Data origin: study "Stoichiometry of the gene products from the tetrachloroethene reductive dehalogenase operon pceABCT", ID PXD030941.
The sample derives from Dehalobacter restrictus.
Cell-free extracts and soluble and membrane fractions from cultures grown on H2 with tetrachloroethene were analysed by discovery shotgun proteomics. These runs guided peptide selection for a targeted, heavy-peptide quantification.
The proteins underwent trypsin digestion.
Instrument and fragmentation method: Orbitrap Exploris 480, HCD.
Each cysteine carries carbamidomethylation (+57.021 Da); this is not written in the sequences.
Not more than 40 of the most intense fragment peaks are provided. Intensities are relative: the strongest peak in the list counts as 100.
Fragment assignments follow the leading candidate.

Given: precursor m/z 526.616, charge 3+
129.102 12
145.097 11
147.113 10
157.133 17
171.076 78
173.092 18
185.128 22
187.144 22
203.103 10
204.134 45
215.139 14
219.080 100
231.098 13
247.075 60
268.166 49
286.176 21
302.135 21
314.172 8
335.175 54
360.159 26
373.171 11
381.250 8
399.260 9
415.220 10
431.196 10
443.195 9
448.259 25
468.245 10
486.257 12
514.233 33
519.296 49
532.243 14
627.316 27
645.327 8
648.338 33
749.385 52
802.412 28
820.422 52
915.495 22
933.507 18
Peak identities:
y1-H2O: 129.102
AT-CO internal: 145.097
y1: 147.113
IA-CO internal: 157.133
AT internal: 173.092
IA internal: 185.128
TL-CO internal: 187.144
TE-CO internal: 203.103
y2: 204.134
TL internal: 215.139
a2: 219.080
TE internal: 231.098
b2: 247.075
IAT-H2O internal: 268.166
IAT internal: 286.176
ATE internal: 302.135
EAL internal: 314.172
y3: 335.175
b3: 360.159
ATEA internal: 373.171
IATL internal: 399.260
LATE internal: 415.220
b4: 431.196
y4: 448.259
b5-H2O: 514.233
y5: 519.296
b5: 532.243
b6-H2O: 627.316
b6: 645.327
y6: 648.338
y7: 749.385
y8-H2O: 802.412
y8: 820.422
y9-H2O: 915.495
y9: 933.507
Possible identities:
1) DMIATLLATEALMGK 0.99
Mods: none | Elemental formula: C68H120N16O22S2 | Explained intensity: 89% | Bonds covered: 13 of 14 | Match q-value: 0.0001 | Protein: Methyltetrahydrofolate cobalamin methyltransferase (GQ588_00950, A0A857DDM9) | Precursor neutral mass: 1576.826 Da | Residues whose order the peaks leave open: D1-M2